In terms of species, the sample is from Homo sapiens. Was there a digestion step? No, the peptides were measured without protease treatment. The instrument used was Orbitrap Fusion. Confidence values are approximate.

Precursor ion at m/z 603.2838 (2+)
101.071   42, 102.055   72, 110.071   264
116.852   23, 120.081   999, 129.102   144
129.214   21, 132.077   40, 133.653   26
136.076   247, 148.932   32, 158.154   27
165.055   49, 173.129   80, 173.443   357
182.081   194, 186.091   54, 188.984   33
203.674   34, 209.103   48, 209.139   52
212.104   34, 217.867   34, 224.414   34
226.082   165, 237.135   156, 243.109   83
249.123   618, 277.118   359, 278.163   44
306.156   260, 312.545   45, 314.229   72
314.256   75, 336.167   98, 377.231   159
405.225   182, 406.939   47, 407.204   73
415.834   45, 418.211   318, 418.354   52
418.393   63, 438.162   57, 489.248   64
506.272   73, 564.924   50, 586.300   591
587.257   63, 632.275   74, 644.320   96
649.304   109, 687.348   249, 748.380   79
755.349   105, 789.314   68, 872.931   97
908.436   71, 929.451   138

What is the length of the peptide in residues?
The peptide is 10 residues long.

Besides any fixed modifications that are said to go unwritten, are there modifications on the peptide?
Modifications to report: none.

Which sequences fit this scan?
{"FENQTPAHVY": 0.99}

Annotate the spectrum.
| m/z | ion |
|---|---|
| 101.071 | Imm-Q |
| 102.055 | Imm-E |
| 110.071 | Imm-H |
| 120.081 | Imm-F |
| 136.076 | Imm-Y |
| 182.081 | y1 |
| 209.103 | int(AH) |
| 209.139 | int(HV-CO) |
| 237.135 | int(HV) |
| 243.109 | int(NQ) |
| 249.123 | a2 |
| 277.118 | b2 |
| 306.156 | int(PAH) |
| 405.225 | int(PAHV) |
| 407.204 | int(TPAH) |
| 418.211 | y3 |
| 489.248 | y4 |
| 586.300 | y5 |
| 687.348 | y6 |
| 929.451 | y8 |